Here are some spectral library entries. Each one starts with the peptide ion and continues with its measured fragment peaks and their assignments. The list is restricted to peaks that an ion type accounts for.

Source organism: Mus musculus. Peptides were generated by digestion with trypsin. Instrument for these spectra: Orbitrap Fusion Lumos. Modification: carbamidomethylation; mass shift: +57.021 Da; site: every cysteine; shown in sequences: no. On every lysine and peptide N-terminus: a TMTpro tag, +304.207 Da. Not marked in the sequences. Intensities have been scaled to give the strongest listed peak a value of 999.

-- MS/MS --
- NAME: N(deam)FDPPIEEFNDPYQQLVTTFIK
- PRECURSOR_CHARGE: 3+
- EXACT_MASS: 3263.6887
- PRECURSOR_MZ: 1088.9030
MZ	height	annotation
682.335	999	b3
451.319	653	y1
420.241	286	b1
564.403	258	y2
913.565	232	y5
305.214	187	cleaved tag
711.471	159	y3
233.128	152	int(PY-CO)
120.080	136	F immonium
812.519	136	y4
664.326	135	b3-H2O
389.181	134	int(PYQ)
989.524	134	b6
136.075	130	Y immonium
1012.634	122	y6
1623.743	120	b11
261.122	96	int(PY)
779.388	96	b4
517.239	73	int(PYQQ)
567.308	73	b2
183.149	70	int(PI-CO)
213.086	70	int(DP)
257.124	64	int(QQ)
437.238	62	int(PPIE)
1247.612	62	b8
185.091	61	int(DP-CO)
292.128	50	int(YQ)
630.322	48	int(PYQQL)
242.149	47	int(QL)
211.144	45	int(PI)
1118.572	41	b7
377.145	40	int(FND)
340.186	40	int(PIE)
392.245	37	a1
Estimated confidence: secure, 99%

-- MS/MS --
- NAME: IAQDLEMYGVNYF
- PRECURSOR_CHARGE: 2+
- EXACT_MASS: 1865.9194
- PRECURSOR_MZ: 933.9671
MZ	height	annotation
732.420	999	b4
136.075	443	Y immonium
975.548	398	b6 iso1
974.545	384	b6
845.503	380	b5
418.298	376	b1
250.118	268	int(NY-CO)
1105.585	259	b7
489.335	217	b2
617.393	180	b3
390.303	129	a1
305.214	112	cleaved tag
120.080	81	F immonium
278.113	76	int(NY)
1325.668	74	b9
946.550	73	a6
271.140	51	int(GVN)
352.132	49	int(MYG)
267.116	45	int(MY-CO)
221.092	45	int(YG)
157.097	45	int(GV)
243.133	41	int(LE)
315.129	40	int(AQD)
295.111	39	int(MY)
244.092	38	int(QD)
329.148	37	y2
214.118	37	int(VN)
817.507	36	a5
1268.646	32	b8
434.203	31	int(YGVN)
201.123	30	int(DL-CO)
1077.589	30	a7
358.160	27	int(DLE)
229.118	23	int(DL)
956.535	22	b6-H2O
166.086	21	y1
426.164	21	y3-NH3
Estimated confidence: secure, 99%